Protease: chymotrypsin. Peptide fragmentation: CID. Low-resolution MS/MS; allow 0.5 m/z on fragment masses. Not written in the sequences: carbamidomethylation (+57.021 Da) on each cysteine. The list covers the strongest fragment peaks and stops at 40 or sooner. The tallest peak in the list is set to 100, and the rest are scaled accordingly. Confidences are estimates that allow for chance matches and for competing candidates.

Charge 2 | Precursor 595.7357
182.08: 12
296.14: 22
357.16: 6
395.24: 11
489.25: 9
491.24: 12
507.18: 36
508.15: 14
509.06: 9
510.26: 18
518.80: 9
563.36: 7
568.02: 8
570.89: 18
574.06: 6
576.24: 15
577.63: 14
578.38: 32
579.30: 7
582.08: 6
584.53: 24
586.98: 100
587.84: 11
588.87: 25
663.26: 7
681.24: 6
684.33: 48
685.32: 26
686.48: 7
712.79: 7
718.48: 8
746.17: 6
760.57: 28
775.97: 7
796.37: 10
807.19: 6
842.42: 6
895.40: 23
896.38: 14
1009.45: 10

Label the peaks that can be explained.
182.08 y1
296.14 y3
395.24 y4
510.26 y5
684.33 y7
842.42 y9
507.18 b5
681.24 b7
796.37 b8
895.40 b9
1009.45 b11
489.25 b5-H2O
576.24 b6-H2O
663.26 b7-H2O
586.98 precursor-H2O++
508.15 b5 M+1
685.32 y7 M+1
896.38 b9 M+1

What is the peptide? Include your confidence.
SCTGTSSDVGGY
Reliability: 0.99

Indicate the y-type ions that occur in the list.
y1, y3, y4, y5, y7 and y9.

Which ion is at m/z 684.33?
The peak at m/z 684.33 is y7: the last 7 residues (SSDVGGY), charge 1+.